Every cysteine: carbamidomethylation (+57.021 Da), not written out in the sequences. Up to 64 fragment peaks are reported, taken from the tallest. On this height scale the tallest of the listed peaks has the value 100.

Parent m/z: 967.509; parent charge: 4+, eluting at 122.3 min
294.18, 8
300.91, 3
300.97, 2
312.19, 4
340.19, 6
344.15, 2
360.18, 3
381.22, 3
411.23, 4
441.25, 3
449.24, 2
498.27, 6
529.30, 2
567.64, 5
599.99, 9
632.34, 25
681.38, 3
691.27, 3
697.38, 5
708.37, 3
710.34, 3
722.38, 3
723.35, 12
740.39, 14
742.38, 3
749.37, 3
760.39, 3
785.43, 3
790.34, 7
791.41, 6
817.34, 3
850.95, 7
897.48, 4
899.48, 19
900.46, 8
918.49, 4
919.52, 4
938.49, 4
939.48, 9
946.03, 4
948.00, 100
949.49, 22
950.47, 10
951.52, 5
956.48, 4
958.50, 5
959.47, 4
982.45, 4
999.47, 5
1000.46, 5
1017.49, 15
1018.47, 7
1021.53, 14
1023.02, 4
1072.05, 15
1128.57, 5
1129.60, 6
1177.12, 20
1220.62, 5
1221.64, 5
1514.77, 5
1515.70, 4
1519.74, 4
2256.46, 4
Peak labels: {"y16++": 850.95, "y16+++": 567.64, "y17++": 899.48, "y17+++": 599.99, "y18++": 948.00, "y18+++": 632.34, "y19++": 1021.53, "y20++": 1072.05, "y22++": 1177.12, "y23++": 1220.62, "y26+++": 918.49, "b7": 691.27, "b8": 790.34, "y18-NH3++": 939.48, "b10-H2O": 999.47, "b10-NH3": 1000.46, "int PIT": 312.19}
Rank 1: GSMEASQVQVPLEASPITFPPPCAPERPPISPVPGAR
Confidence: good, 90%
Formula: C171H272N46O52S2
Backbone bonds with an ion: 10 of 36
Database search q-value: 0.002
Precursor neutral mass: 3866.007 Da

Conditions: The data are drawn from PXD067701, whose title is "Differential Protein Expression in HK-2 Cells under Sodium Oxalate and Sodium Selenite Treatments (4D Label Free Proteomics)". Organism: Homo sapiens. Sample details: strain: HK-2; material: cells; treatment: sodium oxalate. Peptides were produced with trypsin as the protease. MS2 spectra: HCD, acquired on Q Exactive.